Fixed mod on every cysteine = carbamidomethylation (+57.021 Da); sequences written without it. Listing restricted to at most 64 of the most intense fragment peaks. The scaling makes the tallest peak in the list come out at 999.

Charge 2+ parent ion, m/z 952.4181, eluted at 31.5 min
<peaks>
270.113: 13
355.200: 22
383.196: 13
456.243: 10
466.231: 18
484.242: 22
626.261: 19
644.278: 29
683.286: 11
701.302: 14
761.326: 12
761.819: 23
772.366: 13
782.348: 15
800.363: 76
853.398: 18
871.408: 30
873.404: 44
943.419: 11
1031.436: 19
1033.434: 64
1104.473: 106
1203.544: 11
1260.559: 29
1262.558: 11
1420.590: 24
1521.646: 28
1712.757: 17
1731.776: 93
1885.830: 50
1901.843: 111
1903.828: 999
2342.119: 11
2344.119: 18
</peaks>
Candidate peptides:
* DGPITCGVACSDEFTFK | 99%
Chemical formula: C81H122N20O29S2
Cleavages seen: 9 of 16
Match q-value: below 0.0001
Measured neutral mass: 1902.822 Da
Stretches of unproven order: D1-G2, S11-K17
Ion assignments:
- 270.113: b3
- 355.200: a4
- 383.196: b4
- 466.231: b5-H2O
- 484.242: b5
- 626.261: b6-H2O
- 644.278: b6
- 683.286: b7-H2O
- 701.302: b7
- 761.326: y13++
- 772.366: a8
- 782.348: b8-H2O
- 800.363: b8
- 853.398: b9-H2O
- 871.408: b9
- 873.404: y7
- 943.419: parent-H2O++
- 1031.436: b10
- 1033.434: y8
- 1104.473: y9
- 1203.544: y10
- 1260.559: y11
- 1420.590: y12
- 1521.646: y13
- 1731.776: y15
- 1903.828: parent

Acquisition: The sample was prepared from Phytophthora nicotianae. Experimental condition: material: zoospore flagella membrane fraction; time: zoospore stage; medium: V8 liquid medium, then 2% water agar for 7 days, zoospores released in water; extract: membrane-enriched (Mem-PER), SDS-PAGE gel band in-gel tryptic digest. The peptides come from proteins digested with trypsin. Spectra from timsTOF Pro.